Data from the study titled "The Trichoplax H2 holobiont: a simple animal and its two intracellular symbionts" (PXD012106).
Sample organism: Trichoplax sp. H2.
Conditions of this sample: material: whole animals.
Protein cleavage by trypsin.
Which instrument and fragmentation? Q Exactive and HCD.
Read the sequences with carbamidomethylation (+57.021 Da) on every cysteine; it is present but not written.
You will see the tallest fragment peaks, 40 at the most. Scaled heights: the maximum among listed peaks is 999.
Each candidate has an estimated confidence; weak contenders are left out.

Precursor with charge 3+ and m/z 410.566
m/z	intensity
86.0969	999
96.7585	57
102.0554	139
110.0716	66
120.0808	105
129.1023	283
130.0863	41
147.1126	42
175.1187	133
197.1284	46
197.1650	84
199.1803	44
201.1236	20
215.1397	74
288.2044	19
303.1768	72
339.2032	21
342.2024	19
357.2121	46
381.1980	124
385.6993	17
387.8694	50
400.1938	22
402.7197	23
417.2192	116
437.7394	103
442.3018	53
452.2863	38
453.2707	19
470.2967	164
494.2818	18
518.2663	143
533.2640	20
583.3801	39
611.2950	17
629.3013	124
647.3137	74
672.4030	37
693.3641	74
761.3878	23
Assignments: 175.1187 (y1 +R), 303.1768 (y2 +Q), 417.2192 (y3 +N), 518.2663 (y4 +T), 647.3137 (y5 +E), 357.2121 (b3 +KVE), 470.2967 (b4 +I), 583.3801 (b5 +L), 400.1938 (y3-NH3), 629.3013 (y5-H2O), 339.2032 (b3-H2O), 452.2863 (b4-H2O), 453.2707 (b4-NH3), 442.3018 (a4), 342.2024 (internal-VEI), 86.0969 (L/I immonium), 102.0554 (E immonium)
Best hit: KVEILETNQR - 99%
Mods: none | Molecular formula: C52H92N16O18 | Backbone bonds with an ion: 7 of 9 | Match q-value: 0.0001 | Measured neutral mass: 1228.676 Da